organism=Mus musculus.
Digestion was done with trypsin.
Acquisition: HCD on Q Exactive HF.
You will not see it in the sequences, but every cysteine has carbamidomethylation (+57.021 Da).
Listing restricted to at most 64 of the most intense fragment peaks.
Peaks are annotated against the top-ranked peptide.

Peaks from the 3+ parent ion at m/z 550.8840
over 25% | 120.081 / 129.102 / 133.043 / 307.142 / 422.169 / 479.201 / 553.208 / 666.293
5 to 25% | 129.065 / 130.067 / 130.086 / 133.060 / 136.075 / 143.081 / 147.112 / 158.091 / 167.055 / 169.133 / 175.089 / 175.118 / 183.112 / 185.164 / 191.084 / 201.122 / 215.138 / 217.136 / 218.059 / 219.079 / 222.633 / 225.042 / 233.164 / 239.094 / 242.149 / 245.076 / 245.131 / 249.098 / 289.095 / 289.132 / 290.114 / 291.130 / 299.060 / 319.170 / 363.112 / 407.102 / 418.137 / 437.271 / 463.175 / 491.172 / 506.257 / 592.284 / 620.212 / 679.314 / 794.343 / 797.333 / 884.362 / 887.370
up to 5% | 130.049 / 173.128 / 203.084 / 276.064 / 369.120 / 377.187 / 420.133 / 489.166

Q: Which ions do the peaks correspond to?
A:
147.112 y1
307.142 y2
422.169 y3
553.208 y4
666.293 y5
797.333 y6
884.362 y7
203.084 b2
363.112 b3
420.133 b4
491.172 b5
620.212 b6
129.102 y1-H2O
130.086 y1-NH3
289.132 y2-H2O
290.114 y2-NH3
175.089 a2
463.175 a5
129.065 int(GA)
191.084 int(SM-CO)
217.136 int(ML-CO)
218.059 int(CG)
219.079 int(SM)
245.131 int(ML)
276.064 int(DC)
289.095 int(ACG)
407.102 int(MDC)
418.137 int(CGAE)
120.081 immonium F
133.043 immonium C(cam)

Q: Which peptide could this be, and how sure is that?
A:
1. MACGAEFSMLMDCK, high, 99%
Further peaks fit a co-eluting peptide: QHKPSIIFIDEVDSLCGSR, charge 4, m/z 551.03; its peaks: y1 175.118, y3 319.170, y4 479.201, y5 592.284, y6 679.314, y7 794.343